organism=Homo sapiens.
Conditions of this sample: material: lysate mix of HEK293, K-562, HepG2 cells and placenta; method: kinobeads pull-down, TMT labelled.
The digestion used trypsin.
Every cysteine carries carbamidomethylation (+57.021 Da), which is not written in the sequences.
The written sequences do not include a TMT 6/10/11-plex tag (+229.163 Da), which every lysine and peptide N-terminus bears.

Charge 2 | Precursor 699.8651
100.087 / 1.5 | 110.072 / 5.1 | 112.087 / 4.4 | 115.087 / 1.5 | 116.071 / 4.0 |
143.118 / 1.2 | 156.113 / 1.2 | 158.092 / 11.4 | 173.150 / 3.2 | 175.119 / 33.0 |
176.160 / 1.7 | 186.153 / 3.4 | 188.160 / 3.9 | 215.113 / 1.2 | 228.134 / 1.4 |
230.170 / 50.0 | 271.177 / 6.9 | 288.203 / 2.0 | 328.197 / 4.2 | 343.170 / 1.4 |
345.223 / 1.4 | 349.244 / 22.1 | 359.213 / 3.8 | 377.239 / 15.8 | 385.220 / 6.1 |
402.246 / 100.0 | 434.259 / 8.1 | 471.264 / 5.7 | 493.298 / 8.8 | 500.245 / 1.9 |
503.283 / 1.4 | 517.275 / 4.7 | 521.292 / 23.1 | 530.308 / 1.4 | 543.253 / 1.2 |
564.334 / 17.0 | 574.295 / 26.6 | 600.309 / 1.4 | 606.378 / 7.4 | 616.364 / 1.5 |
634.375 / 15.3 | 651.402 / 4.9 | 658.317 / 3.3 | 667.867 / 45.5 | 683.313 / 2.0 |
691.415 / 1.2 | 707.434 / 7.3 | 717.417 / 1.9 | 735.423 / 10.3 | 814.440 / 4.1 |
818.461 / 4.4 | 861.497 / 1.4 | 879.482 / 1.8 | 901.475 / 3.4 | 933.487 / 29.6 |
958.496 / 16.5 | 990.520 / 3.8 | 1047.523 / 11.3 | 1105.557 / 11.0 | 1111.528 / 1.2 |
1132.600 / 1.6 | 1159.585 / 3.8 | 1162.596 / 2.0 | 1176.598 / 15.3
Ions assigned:
- Imm-R-NH3, 112.087
- y1-NH3, 158.092
- y1, 175.119
- GGL internal, 228.134
- cleaved tag, 230.170
- y2-NH3, 271.177
- y2, 288.203
- y3-NH3, 328.197
- y3, 345.223
- a1, 349.244
- b1, 377.239
- y4-NH3, 385.220
- y4, 402.246
- b2, 434.259
- a3, 493.298
- y5-NH3, 500.245
- b3-H2O, 503.283
- y5, 517.275
- b3, 521.292
- y6-CH4SO, 600.309
- a4, 606.378
- b4-H2O, 616.364
- b4, 634.375
- p-CH4SO++, 667.867
- b5-H2O, 717.417
- b5, 735.423
- y8-CH4SO, 814.440
- b6-CH4SO, 818.461
- y9-CH4SO, 901.475
- b7-CH4SO, 933.487
- y10-CH4SO, 958.496
- b9-CH4SO, 1047.523
- b9, 1111.528
Top hit: FGSLTM(ox)DGGLR (0.99)
Modifications: oxidation on M6; Molecular formula: C57[13C]4H100N15[15N]O19S; Calculated monoisotopic mass: 1397.7176 Da; Mass error: -1.4 ppm; Share of listed intensity explained: 76%; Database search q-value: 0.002; Source protein: Serine/threonine-protein kinase TBK1 (TBK1, Q9UHD2); Measured neutral mass: 1397.716 Da